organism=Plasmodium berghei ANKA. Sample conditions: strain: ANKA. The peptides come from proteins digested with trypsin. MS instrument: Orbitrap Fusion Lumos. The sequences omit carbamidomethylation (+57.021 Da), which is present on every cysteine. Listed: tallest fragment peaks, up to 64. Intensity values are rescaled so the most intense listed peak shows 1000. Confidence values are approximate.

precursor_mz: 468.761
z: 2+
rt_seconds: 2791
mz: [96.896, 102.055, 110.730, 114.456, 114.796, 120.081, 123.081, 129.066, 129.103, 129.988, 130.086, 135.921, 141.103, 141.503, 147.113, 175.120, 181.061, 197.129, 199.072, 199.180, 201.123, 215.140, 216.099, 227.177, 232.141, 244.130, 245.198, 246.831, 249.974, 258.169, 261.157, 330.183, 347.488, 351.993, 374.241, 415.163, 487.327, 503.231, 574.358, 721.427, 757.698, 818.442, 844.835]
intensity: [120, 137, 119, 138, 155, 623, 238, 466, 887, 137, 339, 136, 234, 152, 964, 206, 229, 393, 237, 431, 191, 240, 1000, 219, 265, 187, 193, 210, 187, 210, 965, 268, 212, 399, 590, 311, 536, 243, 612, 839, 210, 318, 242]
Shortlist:
1) TNFSIINK, confident, 99%
Theoretical neutral mass: 935.5076 Da
Cleavages seen: 6 of 7
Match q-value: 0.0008
Protein's organism: Plasmodium berghei
Peak assignments:
- 216.10: b2
- 261.16: y2
- 147.11: y1
- 129.10: y1-H2O
- 721.43: y6
- 120.08: imm(F)
- 574.36: y5
- 374.24: y3
- 487.33: y4
- 199.18: int II-CO
- 130.09: y1-NH3
- 818.44: y7-NH3
- 199.07: b2-NH3
- 227.18: int II
- 201.12: int SI
- 244.13: y2-NH3